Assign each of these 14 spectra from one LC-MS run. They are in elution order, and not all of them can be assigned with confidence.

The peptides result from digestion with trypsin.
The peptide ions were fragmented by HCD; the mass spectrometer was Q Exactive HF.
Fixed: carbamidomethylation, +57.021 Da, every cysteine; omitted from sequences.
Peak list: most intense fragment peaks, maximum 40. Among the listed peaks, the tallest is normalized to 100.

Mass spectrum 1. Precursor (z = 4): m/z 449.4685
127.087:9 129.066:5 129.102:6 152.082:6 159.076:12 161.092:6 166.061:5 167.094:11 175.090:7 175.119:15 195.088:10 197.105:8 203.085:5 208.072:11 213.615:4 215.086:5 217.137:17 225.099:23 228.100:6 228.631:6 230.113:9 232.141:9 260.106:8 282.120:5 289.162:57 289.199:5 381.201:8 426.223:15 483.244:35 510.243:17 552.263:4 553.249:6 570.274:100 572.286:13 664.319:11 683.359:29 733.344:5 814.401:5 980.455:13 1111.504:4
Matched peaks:
ion	m/z
internal GA	129.066
internal TG	159.076
internal GH-CO	167.094
internal AM-CO	175.090
y1+	175.119
internal GH	195.088
a2+	197.105
internal AM	203.085
y4++	213.615
b2+	225.099
internal TGA	230.113
y2+	232.141
internal GAM	260.106
internal SGH	282.120
y3+	289.162
b3+	381.201
y4+	426.223
y5+	483.244
b4+	510.243
y6-H2O+	552.263
y6-NH3+	553.249
y6+	570.274
b6+	664.319
y7+	683.359
b7-H2O+	733.344
y8+	814.401
b10+	980.455
b11+	1111.504
Candidates: {"SHREPGSTGAMISGHGGR with an M+1 precursor": 0.99}
Matched intensity: 82%

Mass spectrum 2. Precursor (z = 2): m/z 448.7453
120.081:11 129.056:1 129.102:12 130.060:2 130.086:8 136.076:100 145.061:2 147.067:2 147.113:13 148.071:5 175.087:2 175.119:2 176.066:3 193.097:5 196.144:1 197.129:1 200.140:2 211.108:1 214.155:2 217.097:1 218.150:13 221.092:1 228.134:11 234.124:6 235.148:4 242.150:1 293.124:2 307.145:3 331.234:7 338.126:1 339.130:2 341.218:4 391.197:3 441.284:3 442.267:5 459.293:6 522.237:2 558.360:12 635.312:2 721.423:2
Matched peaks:
ion	m/z
y1-H2O+	129.102
y1-NH3+	130.086
imm. Y	136.076
a2+	145.061
y1+	147.113
internal GY-CO	193.097
y2-H2O+	200.140
internal QI-CO	214.155
y2+	218.150
internal GY	221.092
internal VQ	228.134
internal QI	242.150
y3+	331.234
internal VQI	341.218
internal YVQ	391.197
y4-H2O+	441.284
y4-NH3+	442.267
y4+	459.293
y5+	558.360
y6+	721.423
Candidates: {"DGYVQIAK with an M+3 precursor": 0.99}
Matched intensity: 80%

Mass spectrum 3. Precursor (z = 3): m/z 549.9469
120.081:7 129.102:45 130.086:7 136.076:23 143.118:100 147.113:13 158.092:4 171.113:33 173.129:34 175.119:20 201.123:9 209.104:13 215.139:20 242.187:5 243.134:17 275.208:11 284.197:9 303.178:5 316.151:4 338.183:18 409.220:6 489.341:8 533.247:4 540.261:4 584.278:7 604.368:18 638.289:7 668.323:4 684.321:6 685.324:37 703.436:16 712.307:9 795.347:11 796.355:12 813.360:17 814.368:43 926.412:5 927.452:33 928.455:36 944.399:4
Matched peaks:
ion	m/z
y1-H2O+	129.102
y1-NH3+	130.086
y1+	147.113
a2+	173.129
b2+	201.123
y2+	275.208
internal VDT	316.151
b4+	409.220
y4+	489.341
b5+	540.261
y5+	604.368
y6+	703.436
b7+	712.307
b8-H2O+	795.347
b8-H2O+ 13C	796.355
b8+	813.360
b8+ 13C	814.368
b9+	944.399
Candidates: {"TVAHMGDTMVDTLKK with an M+1 precursor": 0.99}
Matched intensity: 40%

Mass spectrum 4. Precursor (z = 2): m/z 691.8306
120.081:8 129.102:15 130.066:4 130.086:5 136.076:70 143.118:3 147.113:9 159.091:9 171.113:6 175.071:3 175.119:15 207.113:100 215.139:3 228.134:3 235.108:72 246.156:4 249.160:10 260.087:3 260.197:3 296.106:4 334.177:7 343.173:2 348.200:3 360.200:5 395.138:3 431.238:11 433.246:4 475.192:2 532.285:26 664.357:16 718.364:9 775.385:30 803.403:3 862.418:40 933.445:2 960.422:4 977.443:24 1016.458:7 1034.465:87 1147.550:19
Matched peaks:
ion	m/z
imm. Y	136.076
internal IG-CO	143.118
imm. W	159.091
internal IG	171.113
y1+	175.119
a2+	207.113
b2+	235.108
y2+	246.156
internal GDS	260.087
internal YIG	334.177
y3-NH3+	343.173
y3+	360.200
y4+	431.238
y5+	532.285
y6+	718.364
y7+	775.385
y8+	862.418
y9-NH3+	960.422
y9+	977.443
y10-H2O+	1016.458
y10+	1034.465
y11+	1147.550
Candidates: {"AYIGDSGWTANAR with an M+1 precursor": 0.99}
Matched intensity: 85%

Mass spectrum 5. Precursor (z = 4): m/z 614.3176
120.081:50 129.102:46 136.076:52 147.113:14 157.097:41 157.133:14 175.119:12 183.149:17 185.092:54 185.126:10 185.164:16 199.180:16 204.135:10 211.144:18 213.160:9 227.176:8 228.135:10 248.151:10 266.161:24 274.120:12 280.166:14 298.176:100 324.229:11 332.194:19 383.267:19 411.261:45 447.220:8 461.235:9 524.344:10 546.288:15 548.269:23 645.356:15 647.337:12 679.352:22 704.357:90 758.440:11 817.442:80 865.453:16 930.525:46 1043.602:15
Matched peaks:
ion	m/z
imm. F	120.081
y1-H2O+	129.102
imm. Y	136.076
y1+	147.113
b2-H2O+	248.151
b2+	266.161
y4+	447.220
y5+	546.288
y6+	645.356
y12++	647.337
y7+	758.440
Candidates: {"HKPTFTPHVDTGDYVIVVNADK with an M+1 precursor": 0.90}
Matched intensity: 25%

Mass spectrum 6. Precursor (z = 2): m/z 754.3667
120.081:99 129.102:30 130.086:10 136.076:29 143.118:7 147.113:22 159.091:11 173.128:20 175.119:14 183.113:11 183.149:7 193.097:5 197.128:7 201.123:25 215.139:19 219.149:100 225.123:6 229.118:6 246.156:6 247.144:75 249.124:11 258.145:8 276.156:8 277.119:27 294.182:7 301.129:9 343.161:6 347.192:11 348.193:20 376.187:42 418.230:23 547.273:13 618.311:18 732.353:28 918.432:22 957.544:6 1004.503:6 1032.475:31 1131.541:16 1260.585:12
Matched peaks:
ion	m/z
imm. F	120.081
y1-H2O+	129.102
y1-NH3+	130.086
y1+	147.113
imm. W	159.091
internal EV-CO	201.123
a2+	219.149
internal EV	229.118
b2+	247.144
internal FE-CO	249.124
y2-H2O+	258.145
y2+	276.156
internal FE	277.119
internal NW	301.129
internal EVN	343.161
y3+	347.192
a3+	348.193
b3+	376.187
y4+	418.230
y5+	547.273
y6+	618.311
y7+	732.353
y8+	918.432
y9+	1032.475
y10+	1131.541
y11+	1260.585
Candidates: {"VFEVNWNAEAAEK with an M+1 precursor": 0.99}
Matched intensity: 82%

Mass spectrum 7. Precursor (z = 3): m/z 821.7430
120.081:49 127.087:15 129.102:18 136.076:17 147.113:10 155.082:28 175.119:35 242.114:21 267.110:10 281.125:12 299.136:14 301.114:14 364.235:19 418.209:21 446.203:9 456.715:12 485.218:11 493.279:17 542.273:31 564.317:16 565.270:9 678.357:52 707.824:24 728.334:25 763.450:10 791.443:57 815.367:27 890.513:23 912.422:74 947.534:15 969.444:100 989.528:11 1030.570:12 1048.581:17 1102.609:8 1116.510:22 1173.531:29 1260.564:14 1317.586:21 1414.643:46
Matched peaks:
ion	m/z
imm. F	120.081
internal PG-CO	127.087
imm. Y	136.076
internal PG	155.082
y1+	175.119
internal PGS	242.114
internal HE	267.110
internal PGSG	299.136
b3+	364.235
internal PGSGF	446.203
y8++	456.715
b4+	493.279
y4+	542.273
b5+	564.317
b6+	678.357
y14++	707.824
y6+	728.334
a7+	763.450
b7+	791.443
y7+	815.367
b8+	890.513
y8+	912.422
b9+	947.534
y9+	969.444
b10-H2O+	1030.570
b10+	1048.581
y10+	1116.510
y11+	1173.531
y12+	1260.564
y13+	1317.586
y14+	1414.643
Candidates: {"LLHEANIVGTPGSGFGPSGEGYFR with an M+1 precursor": 0.99}
Matched intensity: 88%

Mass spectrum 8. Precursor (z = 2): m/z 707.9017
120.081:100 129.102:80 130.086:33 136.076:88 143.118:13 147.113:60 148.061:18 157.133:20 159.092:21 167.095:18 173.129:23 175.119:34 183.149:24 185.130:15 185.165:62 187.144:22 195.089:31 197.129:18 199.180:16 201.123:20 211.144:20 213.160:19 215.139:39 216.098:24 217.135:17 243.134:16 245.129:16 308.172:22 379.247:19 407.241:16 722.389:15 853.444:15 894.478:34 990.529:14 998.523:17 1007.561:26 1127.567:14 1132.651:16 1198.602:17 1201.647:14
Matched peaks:
ion	m/z
y1-H2O+	129.102
y1-NH3+	130.086
y1+	147.113
a2+	185.165
b2+	213.160
internal IGH	308.172
a4+	379.247
b4+	407.241
b8+	853.444
y8+	894.478
y9-NH3+	990.529
y9+	1007.561
y11+	1201.647
Candidates: {"VIGHLMAMLTTVK with an M+1 precursor": 0.99}
Matched intensity: 37%

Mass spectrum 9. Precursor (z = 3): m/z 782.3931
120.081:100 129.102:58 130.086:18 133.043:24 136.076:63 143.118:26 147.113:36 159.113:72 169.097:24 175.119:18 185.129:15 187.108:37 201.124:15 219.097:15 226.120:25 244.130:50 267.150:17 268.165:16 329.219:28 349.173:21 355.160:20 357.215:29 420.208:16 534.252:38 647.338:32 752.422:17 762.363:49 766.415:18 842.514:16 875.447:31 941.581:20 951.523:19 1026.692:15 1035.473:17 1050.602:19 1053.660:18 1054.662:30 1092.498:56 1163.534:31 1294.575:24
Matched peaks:
ion	m/z
y1-H2O+	129.102
y1-NH3+	130.086
imm. C(cam)	133.043
y1+	147.113
a2+	159.113
b2-H2O+	169.097
internal IA	185.129
b2+	187.108
b3-H2O+	226.120
b3+	244.130
internal PAV	268.165
a4+	329.219
y3+	349.173
b4+	357.215
y4+	420.208
y5+	534.252
y6+	647.338
y7+	762.363
b8-NH3+	766.415
y8+	875.447
b10+	951.523
y9+	1035.473
b11+	1050.602
y10+	1092.498
y11+	1163.534
y12+	1294.575
Candidates: {"SVGIIANQPAVMAGCLDINASDK with an M+1 precursor": 0.99}
Matched intensity: 67%

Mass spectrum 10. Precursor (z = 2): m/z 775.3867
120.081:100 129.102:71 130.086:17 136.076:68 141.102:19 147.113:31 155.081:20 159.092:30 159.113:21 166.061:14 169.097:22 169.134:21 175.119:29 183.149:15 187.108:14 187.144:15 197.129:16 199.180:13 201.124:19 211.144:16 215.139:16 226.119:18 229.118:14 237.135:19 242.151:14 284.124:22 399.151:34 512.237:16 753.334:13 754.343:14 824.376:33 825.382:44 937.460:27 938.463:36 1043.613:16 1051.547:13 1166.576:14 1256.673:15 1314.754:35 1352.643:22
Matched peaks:
ion	m/z
a2+	169.134
y1+	175.119
b2+	197.129
y6+	753.334
y6+ 13C	754.343
y7+	824.376
y7+ 13C	825.382
y8+	937.460
y8+ 13C	938.463
Candidates: {"VPGEDIIAMMTNTR with an M+2 precursor": 0.80}

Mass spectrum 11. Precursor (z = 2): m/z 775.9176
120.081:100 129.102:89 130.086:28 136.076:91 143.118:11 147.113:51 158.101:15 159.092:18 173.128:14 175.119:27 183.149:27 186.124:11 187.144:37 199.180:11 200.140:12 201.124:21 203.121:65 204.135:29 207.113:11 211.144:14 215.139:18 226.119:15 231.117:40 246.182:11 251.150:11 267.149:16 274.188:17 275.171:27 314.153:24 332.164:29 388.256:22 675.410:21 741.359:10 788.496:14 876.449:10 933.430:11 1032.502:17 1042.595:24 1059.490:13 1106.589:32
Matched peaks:
ion	m/z
y1-H2O+	129.102
y1-NH3+	130.086
y1+	147.113
y2-H2O+	186.124
a2+	203.121
y2+	204.135
b2+	231.117
y3+	275.171
b3-H2O+	314.153
b3+	332.164
y4+	388.256
y7+	675.410
y8+	788.496
b10-H2O+	1032.502
y11-CH4SO+	1042.595
y11+	1106.589
Candidates: {"MVTLGNM(ox)LSSLLAGK": 0.99}
Matched intensity: 49% | Protein: Cystathionine beta-synthase (CBS, A0A8V0Y6C9) | Taxon: Gallus gallus

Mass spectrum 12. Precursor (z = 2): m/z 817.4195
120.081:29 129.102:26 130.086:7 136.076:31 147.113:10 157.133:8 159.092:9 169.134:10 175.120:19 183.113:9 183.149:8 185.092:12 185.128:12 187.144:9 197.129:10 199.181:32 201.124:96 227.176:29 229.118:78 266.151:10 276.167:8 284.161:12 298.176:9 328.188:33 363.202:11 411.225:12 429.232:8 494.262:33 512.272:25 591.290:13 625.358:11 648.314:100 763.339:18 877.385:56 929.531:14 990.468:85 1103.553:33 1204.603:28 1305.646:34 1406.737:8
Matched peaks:
ion	m/z
y1+	175.120
internal IL-CO	199.181
a2+	201.124
internal IL	227.176
b2+	229.118
y2+	276.167
b3+	328.188
y3+	363.202
b4-H2O+	411.225
b4+	429.232
b5-H2O+	512.272
y5+	591.290
b6-H2O+	625.358
y6+	648.314
y7+	763.339
y8+	877.385
y9+	990.468
y10+	1103.553
y11+	1204.603
y12+	1305.646
Candidates: {"DIVTTILNDGPMSTR with an M+1 precursor": 0.99}
Matched intensity: 73%

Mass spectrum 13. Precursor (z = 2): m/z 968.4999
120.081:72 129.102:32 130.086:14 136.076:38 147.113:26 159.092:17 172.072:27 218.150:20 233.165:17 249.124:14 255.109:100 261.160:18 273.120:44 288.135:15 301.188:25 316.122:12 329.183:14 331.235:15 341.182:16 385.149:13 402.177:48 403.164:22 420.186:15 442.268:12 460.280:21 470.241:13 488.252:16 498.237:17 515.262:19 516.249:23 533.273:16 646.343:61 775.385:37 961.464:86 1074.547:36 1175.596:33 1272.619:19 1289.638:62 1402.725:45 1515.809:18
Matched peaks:
ion	m/z
imm. F	120.081
y1-H2O+	129.102
y1-NH3+	130.086
y1+	147.113
imm. W	159.092
b2+	172.072
y2+	218.150
internal FL-CO	233.165
internal TF	249.124
b3-H2O+	255.109
internal FL	261.160
b3+	273.120
internal LNT	329.183
y3+	331.235
b4-H2O+	402.177
b4-NH3+	403.164
b4+	420.186
y4-H2O+	442.268
y4+	460.280
b5-H2O+	515.262
b5-NH3+	516.249
b5+	533.273
y7+	775.385
y8+	961.464
y9+	1074.547
y10+	1175.596
b11-NH3+	1272.619
y12+	1402.725
y13+	1515.809
Candidates: {"NGTFLLNTIWEGEELAK with an M+1 precursor": 0.99}
Matched intensity: 75%

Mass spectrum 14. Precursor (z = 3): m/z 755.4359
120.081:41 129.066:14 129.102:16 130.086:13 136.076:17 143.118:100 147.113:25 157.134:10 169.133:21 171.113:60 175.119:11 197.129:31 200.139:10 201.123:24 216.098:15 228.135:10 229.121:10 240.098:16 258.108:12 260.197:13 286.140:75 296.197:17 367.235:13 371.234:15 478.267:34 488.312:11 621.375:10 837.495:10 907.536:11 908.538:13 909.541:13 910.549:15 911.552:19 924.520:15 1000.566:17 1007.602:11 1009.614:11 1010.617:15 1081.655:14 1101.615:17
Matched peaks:
ion	m/z
internal AG	129.066
y1-H2O+	129.102
y1-NH3+	130.086
a2+	143.118
y1+	147.113
internal PV-CO	169.133
b2+	171.113
internal PV	197.129
y2+	260.197
b3+	286.140
internal PVV	296.197
internal PVVA	367.235
b5-H2O+	478.267
y4+	488.312
y19-NH3++	924.520
y9+	1000.566
y10+	1101.615
Candidates: {"AVDIPVVAAGGVLTGQDIVDLIK with an M+1 precursor": 0.90}
Matched intensity: 59%